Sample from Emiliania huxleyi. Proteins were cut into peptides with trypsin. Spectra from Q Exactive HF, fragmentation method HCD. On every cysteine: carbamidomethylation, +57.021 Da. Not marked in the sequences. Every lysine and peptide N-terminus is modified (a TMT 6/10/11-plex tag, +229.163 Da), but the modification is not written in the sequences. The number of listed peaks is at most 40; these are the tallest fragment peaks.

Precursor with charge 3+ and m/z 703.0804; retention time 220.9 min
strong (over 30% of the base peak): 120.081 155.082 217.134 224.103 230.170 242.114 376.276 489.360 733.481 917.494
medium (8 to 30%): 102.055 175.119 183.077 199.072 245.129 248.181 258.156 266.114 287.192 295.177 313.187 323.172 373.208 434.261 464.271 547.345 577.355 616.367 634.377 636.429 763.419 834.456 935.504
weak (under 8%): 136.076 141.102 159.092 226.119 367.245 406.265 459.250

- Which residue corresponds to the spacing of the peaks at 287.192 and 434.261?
  The residue matching the gap of 147.069 is phenylalanine (F), residue mass 147.068.

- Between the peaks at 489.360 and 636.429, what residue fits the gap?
  The peaks are 147.069 apart, matching phenylalanine (F) with residue mass 147.068.

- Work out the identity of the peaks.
  376.276,y1 +K
489.360,y2 +L
636.429,y3 +F
733.481,y4 +P
367.245,y4²⁺
287.192,b1 +G
434.261,b2 +F
547.345,b3 +L
634.377,b4 +S
763.419,b5 +E
834.456,b6 +A
935.504,b7 +T
616.367,b4-H2O
917.494,b7-H2O
406.265,a2
155.082,internal-PG
217.134,internal-PF-CO
224.103,internal-PGS-H2O
242.114,internal-PGS
245.129,internal-PF
102.055,immonium E
120.081,immonium F
230.170,tag ion

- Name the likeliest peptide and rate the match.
  GFLSEATVPGSVPFLK
P(correct): 99%
Other possibilities: -

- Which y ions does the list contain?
  y1, y2, y3 and y4.

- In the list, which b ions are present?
  b1, b2, b3, b4, b5, b6 and b7.